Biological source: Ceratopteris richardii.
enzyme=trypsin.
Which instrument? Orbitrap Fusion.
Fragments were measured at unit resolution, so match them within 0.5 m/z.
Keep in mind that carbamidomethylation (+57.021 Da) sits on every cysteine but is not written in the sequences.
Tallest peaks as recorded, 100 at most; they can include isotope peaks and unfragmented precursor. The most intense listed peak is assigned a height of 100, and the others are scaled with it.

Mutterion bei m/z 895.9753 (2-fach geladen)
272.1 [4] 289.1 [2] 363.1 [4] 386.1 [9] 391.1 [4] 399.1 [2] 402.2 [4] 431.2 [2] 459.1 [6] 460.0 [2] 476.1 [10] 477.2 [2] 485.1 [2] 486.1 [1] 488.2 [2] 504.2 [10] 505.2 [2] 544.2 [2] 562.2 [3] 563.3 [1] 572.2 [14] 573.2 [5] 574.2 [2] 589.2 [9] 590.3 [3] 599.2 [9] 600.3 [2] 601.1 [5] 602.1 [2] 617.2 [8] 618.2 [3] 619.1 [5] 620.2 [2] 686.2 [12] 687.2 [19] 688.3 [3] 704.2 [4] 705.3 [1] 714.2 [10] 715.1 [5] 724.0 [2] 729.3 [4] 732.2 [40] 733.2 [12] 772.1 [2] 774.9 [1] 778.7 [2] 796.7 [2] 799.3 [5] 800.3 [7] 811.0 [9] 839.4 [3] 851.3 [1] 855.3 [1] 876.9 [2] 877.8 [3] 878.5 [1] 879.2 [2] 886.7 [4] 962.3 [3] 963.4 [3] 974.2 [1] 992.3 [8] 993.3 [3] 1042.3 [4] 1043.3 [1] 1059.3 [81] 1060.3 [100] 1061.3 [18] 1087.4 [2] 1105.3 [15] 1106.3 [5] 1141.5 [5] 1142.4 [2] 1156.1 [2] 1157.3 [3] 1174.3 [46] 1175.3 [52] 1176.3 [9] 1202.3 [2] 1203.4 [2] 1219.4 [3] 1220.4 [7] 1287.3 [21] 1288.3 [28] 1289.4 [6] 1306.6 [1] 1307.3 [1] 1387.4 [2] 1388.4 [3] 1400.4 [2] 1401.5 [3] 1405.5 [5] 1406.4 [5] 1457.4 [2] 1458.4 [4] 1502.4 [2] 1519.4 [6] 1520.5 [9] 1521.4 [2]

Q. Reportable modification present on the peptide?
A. No.

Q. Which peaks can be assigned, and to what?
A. 272.1: y2 +PR | 386.1: y3 +N | 572.2: y5 +SV | 686.2: y6 +N | 799.3: y7 +L | 962.3: y8 +Y | 1059.3: y9 +P | 1174.3: y10 +D | 1287.3: y11 +L | 729.3: y13++ +GL | 811.0: y14++ +Y | 839.4: y15++ +G | 391.1: b4 | 504.2: b5 +L | 617.2: b6 +L | 732.2: b7 +D | 992.3: b9 +PY | 1105.3: b10 +L | 1219.4: b11 +N | 1405.5: b13 +SV | 1519.4: b14 +N | 1157.3: y10-NH3 | 599.2: b6-H2O | 714.2: b7-H2O | 1288.3: b12-H2O | 1388.4: b13-NH3 | 363.1: a4 | 476.1: a5 | 589.2: a6 | 704.2: a7 | 505.2: b5 isotope | 573.2: y5 isotope | 600.3: b6-H2O isotope | 618.2: b6 isotope | 715.1: b7-H2O isotope | 733.2: b7 isotope | 993.3: b9 isotope | 1106.3: b10 isotope | 1406.4: b13 isotope

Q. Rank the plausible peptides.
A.
1. LGYGLLDPYLNSVNPR | 99%

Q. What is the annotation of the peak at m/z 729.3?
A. The ion y13++ accounts for m/z 729.3: the last 13 residues (GLLDPYLNSVNPR), charge 2+.

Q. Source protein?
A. GDSL esterase/lipase (KP509_35G066200, A0A8T2QHL0), residues 161 to 176 (not unique: other genes encoding it, 1).

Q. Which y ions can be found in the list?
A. y2, y3, y5, y6, y7, y8, y9, y10, y11, y13, y14 and y15.